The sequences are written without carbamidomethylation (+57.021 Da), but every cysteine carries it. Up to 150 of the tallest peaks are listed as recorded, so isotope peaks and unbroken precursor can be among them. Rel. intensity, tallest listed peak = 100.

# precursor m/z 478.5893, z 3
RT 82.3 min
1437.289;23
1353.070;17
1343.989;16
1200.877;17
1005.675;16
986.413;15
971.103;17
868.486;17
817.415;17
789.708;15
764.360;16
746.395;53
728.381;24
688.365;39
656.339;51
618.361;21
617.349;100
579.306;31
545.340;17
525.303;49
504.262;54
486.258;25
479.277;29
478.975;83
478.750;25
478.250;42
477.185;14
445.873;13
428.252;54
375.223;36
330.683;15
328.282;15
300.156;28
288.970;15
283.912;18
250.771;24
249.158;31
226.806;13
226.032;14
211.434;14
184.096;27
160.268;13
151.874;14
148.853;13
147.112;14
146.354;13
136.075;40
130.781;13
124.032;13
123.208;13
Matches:
#1 GKEIPYELEK[Succinyl]K 75%
#2 GKEIPYELEKK[Succinyl] 25%
Protein match: Serine hydroxymethyltransferase, mitochondrial (SHM1, P37292); Position in protein: 288-298
Assigned peaks under the best match:
mz,ion
136.075,Y immonium
147.112,y1
375.223,y2
428.252,b4
486.258,y3-H2O
504.262,y3
525.303,b5
617.349,y4
688.365,b6
728.381,y5-H2O
746.395,y5
817.415,b7

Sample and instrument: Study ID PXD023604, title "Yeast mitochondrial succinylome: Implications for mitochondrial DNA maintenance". This sample is of Saccharomyces cerevisiae origin. Mitoplast proteins acetone-precipitated, reduced, alkylated, trypsin-digested, oxidised with H2O2, C18 SPE; 5% kept for protein background, 95% enriched with anti-succinyllysine antibody resin; LC-MS/MS on LTQ Orbitrap Elite. Conditions of this sample: material: mitochondria (mitoplasts); genotype: wild type; extract: anti-succinyllysine enrichment. enzyme=trypsin. Note that the data were acquired on LTQ Orbitrap Elite with HCD fragmentation.